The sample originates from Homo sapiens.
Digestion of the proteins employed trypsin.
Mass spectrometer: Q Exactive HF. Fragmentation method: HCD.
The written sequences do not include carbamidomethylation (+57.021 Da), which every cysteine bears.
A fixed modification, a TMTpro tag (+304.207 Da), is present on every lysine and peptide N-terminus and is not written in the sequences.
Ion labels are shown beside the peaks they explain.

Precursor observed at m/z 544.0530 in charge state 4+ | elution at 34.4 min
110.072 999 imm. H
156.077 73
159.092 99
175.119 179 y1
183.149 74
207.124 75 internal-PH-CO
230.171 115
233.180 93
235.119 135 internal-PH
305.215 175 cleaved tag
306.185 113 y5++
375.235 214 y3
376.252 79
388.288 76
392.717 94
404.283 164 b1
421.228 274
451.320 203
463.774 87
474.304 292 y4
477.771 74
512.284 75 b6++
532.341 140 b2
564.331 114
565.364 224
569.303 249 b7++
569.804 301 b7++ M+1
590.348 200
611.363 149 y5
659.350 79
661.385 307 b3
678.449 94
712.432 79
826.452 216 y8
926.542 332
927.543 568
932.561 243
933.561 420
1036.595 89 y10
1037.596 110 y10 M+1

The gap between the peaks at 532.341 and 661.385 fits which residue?
Gap of 129.044 observed, consistent with residue mass 129.043 for glutamate (E).

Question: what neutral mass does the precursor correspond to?
2172.183 Da. Working: subtract the proton mass 1.00728 from the m/z, then multiply by 4.

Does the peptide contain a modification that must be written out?
No modification to report.

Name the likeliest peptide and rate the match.
VQEPHQNPLGSAHVSIR
Conf.: confident
Other candidates: none

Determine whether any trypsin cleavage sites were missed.
None.

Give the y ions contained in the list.
y1, y3, y4, y5, y8 and y10.

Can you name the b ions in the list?
b1, b2, b3, b6 and b7.